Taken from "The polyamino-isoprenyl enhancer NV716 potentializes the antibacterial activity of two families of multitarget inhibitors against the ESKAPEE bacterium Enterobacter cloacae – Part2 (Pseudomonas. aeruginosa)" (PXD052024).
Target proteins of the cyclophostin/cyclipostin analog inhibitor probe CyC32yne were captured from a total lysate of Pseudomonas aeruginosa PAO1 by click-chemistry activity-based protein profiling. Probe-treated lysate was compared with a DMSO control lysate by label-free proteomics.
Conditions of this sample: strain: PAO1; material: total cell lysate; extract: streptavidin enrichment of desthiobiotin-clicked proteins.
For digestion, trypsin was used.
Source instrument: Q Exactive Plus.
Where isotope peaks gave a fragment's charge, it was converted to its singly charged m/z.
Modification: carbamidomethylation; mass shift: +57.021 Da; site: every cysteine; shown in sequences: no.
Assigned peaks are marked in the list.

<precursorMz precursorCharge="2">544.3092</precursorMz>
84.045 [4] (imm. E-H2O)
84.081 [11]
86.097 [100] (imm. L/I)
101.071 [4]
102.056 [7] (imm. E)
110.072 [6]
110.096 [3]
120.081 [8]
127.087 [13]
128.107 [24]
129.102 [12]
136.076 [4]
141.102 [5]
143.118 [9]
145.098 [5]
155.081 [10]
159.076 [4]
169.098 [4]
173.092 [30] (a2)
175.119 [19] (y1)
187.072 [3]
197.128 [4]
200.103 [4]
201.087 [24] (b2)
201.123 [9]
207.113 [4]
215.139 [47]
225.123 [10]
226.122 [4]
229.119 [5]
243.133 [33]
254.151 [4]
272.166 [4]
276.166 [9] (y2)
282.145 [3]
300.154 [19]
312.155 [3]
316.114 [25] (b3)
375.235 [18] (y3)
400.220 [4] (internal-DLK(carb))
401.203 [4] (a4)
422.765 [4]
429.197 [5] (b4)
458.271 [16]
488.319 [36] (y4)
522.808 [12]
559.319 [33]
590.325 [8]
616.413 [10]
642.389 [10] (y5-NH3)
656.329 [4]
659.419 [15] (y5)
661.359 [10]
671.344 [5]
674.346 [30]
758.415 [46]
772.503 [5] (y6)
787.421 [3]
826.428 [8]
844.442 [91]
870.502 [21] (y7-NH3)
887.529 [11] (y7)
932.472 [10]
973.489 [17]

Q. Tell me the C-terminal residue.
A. Arginine [R].

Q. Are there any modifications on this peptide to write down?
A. Yes, it bears carbamylation on K5.

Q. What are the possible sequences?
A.
  AEDLK(carb)IVTR | strong

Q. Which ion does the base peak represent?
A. The identity of the m/z 86.097 peak is imm. L/I: the immonium ion of leucine or isoleucine.

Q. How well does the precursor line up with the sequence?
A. The theoretical m/z is 544.3089, which gives an error of +0.5 ppm.